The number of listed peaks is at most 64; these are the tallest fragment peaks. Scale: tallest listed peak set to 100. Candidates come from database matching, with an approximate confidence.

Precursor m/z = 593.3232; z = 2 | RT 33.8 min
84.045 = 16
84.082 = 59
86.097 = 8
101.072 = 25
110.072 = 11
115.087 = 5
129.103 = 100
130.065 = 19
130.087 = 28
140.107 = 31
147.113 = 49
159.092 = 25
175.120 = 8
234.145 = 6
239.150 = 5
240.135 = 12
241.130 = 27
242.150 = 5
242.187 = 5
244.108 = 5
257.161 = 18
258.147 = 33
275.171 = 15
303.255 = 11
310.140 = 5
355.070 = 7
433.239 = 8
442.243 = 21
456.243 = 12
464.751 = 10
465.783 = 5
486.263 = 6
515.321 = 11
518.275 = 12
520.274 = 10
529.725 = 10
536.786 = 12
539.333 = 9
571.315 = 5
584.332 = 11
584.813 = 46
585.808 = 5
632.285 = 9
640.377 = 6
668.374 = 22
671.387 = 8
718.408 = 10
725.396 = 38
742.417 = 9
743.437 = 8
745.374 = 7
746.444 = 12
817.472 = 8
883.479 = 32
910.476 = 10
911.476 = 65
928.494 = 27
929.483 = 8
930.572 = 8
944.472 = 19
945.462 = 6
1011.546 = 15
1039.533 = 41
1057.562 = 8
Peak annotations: 147.113: y1 +K | 275.171: y2 +Q | 518.275: y4 +GW | 928.494: y7 +PK(prop)E | 464.751: y7 2+ | 539.333: b4 | 668.374: b5 +E | 725.396: b6 +G | 911.476: b7 +W | 456.243: b7 2+ | 1039.533: b8 +Q | 520.274: b8 2+ | 129.103: y1-H2O | 130.087: y1-NH3 | 257.161: y2-H2O | 258.147: y2-NH3 | 910.476: y7-H2O | 241.130: b2-NH3 | 640.377: a5 | 883.479: a7 | 1011.546: a8 | 584.813: prec-NH3 2+ | 244.108: int. GW | 84.045: E-H2O immonium | 84.082: K-NH3 immonium | 101.072: Q immonium | 159.092: W immonium
Peptide candidates:
1. TRPK(prop)EGWQK (high)
Theoretical neutral mass: 1184.6302 Da | Mass error: +1.4 ppm | Explained intensity: 68% | Protein match: DAZ-associated protein 1 (DAZAP1, Q96EP5) | Position in protein: 95-103 | Organism: Homo sapiens | Order taken from the database: T1-R2, P3-K4

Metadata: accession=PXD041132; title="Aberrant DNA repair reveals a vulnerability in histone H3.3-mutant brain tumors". The sample was sourced from Homo sapiens. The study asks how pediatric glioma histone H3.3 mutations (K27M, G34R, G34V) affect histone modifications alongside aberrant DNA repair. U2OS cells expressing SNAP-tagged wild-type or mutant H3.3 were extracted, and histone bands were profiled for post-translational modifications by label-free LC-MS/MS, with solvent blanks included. Conditions of this sample: strain: U2OS; material: cells (histone gel bands from total extract). Cleaved with trypsin. Tandem mass spectra were obtained on Q Exactive HF by means of HCD fragmentation.